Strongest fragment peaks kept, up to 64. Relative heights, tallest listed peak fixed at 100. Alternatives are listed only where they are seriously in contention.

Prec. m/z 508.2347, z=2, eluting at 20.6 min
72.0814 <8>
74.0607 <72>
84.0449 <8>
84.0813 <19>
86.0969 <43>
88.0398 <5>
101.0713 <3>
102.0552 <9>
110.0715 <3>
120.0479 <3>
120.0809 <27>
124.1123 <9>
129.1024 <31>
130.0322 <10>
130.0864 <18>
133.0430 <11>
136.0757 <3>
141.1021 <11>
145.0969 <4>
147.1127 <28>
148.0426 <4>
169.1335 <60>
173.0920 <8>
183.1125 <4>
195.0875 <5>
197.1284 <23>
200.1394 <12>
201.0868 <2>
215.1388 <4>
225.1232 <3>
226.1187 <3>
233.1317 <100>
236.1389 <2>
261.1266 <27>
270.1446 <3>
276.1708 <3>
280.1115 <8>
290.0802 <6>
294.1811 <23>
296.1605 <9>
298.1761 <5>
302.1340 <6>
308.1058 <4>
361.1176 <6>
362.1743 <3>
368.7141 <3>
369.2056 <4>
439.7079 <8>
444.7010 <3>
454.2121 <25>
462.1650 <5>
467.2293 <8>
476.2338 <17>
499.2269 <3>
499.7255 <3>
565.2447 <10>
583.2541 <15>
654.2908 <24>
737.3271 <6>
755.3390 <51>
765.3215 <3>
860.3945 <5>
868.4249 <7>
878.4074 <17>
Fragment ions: {"147.1127": "y1 +K", "294.1811": "y2 +F", "454.2121": "y3 +C(+57.02)", "583.2541": "y4 +E", "654.2908": "y5 +A", "755.3390": "y6 +T", "868.4249": "y7 +L", "261.1266": "b2 +M(+15.99)L", "362.1743": "b3 +T", "129.1024": "y1-H2O", "130.0864": "y1-NH3", "276.1708": "y2-H2O", "565.2447": "y4-H2O", "737.3271": "y6-H2O", "197.1284": "b2-CH4SO", "298.1761": "b3-CH4SO", "120.0479": "a1", "233.1317": "a2", "476.2338": "prec-CH4SO²⁺", "499.2269": "prec-H2O²⁺", "145.0969": "int(TA-CO)", "173.0920": "int(TA)", "201.0868": "int(AE)", "215.1388": "int(LT)", "280.1115": "int(C(+57.02)F-CO)", "290.0802": "int(EC(+57.02))", "302.1340": "int(TAE)", "308.1058": "int(C(+57.02)F)", "361.1176": "int(AEC(+57.02))", "462.1650": "int(TAEC(+57.02))", "74.0607": "T immonium", "84.0449": "E-H2O immonium", "84.0813": "K-NH3 immonium", "86.0969": "L/I immonium", "102.0552": "E immonium", "120.0809": "F immonium", "133.0430": "C(cam) immonium", "499.7255": "prec-H2O²⁺ iso1"}
Proposed peptides:
#1 M(+15.99)LTAEC(+57.02)FK (very strong)
Modifications: oxidation on M1 and carbamidomethylation on C6 | Chemical formula: C43H70N10O14S2 | Monoisotopic mass: 1014.4514 Da | Error: +3.4 ppm | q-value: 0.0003 | Protein: Tyrosine--tRNA ligase (tyrS, A3DDC9) | Position in protein: 147-154 | Protein's organism: Acetivibrio thermocellus

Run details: The sample: organism: SEM1b microbial consortium (Ruminiclostridium thermocellum, Coprothermobacter proteolyticus, Methanothermobacter thermautotrophicus and others); material: cells from culture; medium: spruce cellulose medium; time: 23 h. The proteins had been digested by trypsin. Mass spectrometer: Q Exactive. Fragmentation method: HCD.